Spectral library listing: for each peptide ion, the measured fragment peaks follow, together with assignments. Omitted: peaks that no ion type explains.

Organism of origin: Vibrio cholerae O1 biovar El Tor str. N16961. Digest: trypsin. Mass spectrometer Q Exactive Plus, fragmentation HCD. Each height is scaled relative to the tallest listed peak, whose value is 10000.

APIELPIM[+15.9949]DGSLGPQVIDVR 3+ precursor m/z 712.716
picco 1140.546: 2203 b11
picco 1122.542: 2346 b11-H2O
picco 996.558: 800 y9
picco 883.496: 9185 y8
picco 826.474: 9092 y7
picco 734.433: 2808 b7
picco 729.414: 1245 y6
picco 601.357: 2559 y5
picco 553.292: 822 internal-PQVID
picco 524.301: 2651 b5
picco 502.294: 2861 y4
picco 413.740: 2323 y7++
picco 411.219: 1140 b4
picco 274.185: 10000 y2
picco 243.133: 684 y4-NH3++
picco 175.118: 2749 y1
picco 101.070: 1257 immonium Q
Posterior probability: 98%

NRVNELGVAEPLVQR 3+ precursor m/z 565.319
picco 1082.552: 775 b10
picco 1054.567: 385 a10
picco 968.554: 1226 y9
picco 953.517: 1017 b9
picco 925.521: 412 a9
picco 911.527: 307 y8
picco 882.478: 2078 b8
picco 812.462: 3982 y7
picco 783.409: 7578 b7
picco 766.384: 360 b7-NH3
picco 755.414: 471 a7
picco 741.424: 3552 y6
picco 726.390: 1003 b6
picco 723.414: 654 y6-H2O
picco 698.396: 293 a6
picco 613.311: 6074 b5
picco 612.382: 10000 y5
picco 595.359: 493 y5-NH3
picco 585.311: 547 a5
picco 515.331: 1024 y4
picco 402.244: 1249 y3
picco 392.209: 391 b7++
picco 383.697: 284 b7-NH3++
picco 306.694: 1520 y5++
picco 303.177: 659 y2
picco 228.134: 623 internal-VQ
picco 211.143: 473 internal-PL
picco 201.087: 936 internal-AE
picco 183.149: 624 internal-PL-CO
picco 175.119: 1290 y1
picco 173.092: 493 internal-AE-CO
picco 171.112: 313 internal-LG
picco 157.097: 359 internal-GV
picco 129.102: 3196 internal-GV-CO
picco 102.055: 816 immonium E
Posterior probability: 99%

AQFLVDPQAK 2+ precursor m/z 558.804
picco 917.509: 1029 y8
picco 770.439: 1402 y7
picco 657.356: 1942 y6
picco 541.259: 2282 y5-NH3
picco 443.265: 10000 y4
picco 347.169: 2610 b3
picco 297.153: 1717 internal-PQA
picco 218.148: 901 y2
picco 201.123: 3388 y2-NH3
picco 200.102: 8881 b2
picco 183.076: 4007 b2-NH3
picco 147.112: 2949 y1
picco 130.086: 1133 y1-NH3
picco 129.102: 3243 y1-H2O
picco 120.080: 4914 immonium F
picco 101.071: 1323 immonium Q
Posterior probability: 99%

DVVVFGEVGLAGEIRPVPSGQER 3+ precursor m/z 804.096
picco 1098.572: 931 y21++
picco 1049.057: 3899 y20++
picco 999.518: 7627 y19++
picco 925.984: 6636 y18++
picco 897.970: 924 y17++ M+1
picco 897.467: 731 y17++
picco 869.439: 1016 y8
picco 832.950: 2070 y16++
picco 783.420: 3447 y15++
picco 755.412: 323 y14++ M+1
picco 754.909: 217 y14++
picco 746.365: 614 b7
picco 698.368: 667 y13++
picco 673.315: 284 y6
picco 662.846: 779 y12++
picco 656.304: 224 y6-NH3
picco 569.816: 541 y10++
picco 489.241: 204 y4
picco 433.205: 276 internal-VFGE
picco 413.237: 2812 b4
picco 334.137: 563 internal-FGE
picco 314.169: 10000 b3
picco 247.145: 260 internal-VF
picco 219.147: 325 internal-VF-CO
picco 215.101: 8828 b2
picco 199.143: 1307 internal-VV
picco 187.106: 3757 a2
picco 187.070: 172 internal-GE
picco 186.087: 277 internal-GQ
picco 175.118: 963 y1
picco 171.148: 929 internal-VV-CO
picco 120.080: 1532 immonium F
Posterior probability: 99%